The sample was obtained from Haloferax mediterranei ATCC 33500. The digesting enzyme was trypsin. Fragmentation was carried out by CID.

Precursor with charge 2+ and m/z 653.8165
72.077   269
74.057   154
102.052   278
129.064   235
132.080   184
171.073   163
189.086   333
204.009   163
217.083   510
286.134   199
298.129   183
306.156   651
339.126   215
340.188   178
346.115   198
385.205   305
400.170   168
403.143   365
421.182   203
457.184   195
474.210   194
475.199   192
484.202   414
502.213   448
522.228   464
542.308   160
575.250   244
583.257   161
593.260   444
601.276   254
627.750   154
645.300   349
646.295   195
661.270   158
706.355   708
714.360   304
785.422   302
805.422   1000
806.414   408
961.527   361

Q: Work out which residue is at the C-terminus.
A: R = arginine.

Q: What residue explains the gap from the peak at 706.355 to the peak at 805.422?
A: For a gap of 99.067, the match is valine (V), with residue mass 99.068.

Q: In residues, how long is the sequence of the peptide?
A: The peptide has 12 residues.

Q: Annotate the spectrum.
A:
* 306.16 = y_2
* 421.18 = y_3
* 522.23 = y_4
* 593.26 = y_5
* 706.36 = y_6
* 805.42 = y_7
* 961.53 = y_9
* 217.08 = b_2
* 346.12 = b_3
* 403.14 = b_4
* 502.21 = b_5
* 601.28 = b_6
* 714.36 = b_7
* 575.25 = y_5-H2O
* 484.20 = b_5-H2O
* 583.26 = b_6-H2O
* 189.09 = a_2
* 645.30 = precursor-NH3++
* 385.21 = int EGVV

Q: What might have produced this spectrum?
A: TDEGVVLATDMR
Assignment confidence: 99%

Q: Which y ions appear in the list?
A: y2, y3, y4, y5, y6, y7 and y9.

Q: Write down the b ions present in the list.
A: b2, b3, b4, b5, b6 and b7.

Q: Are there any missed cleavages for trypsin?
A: Missed cleavages: none.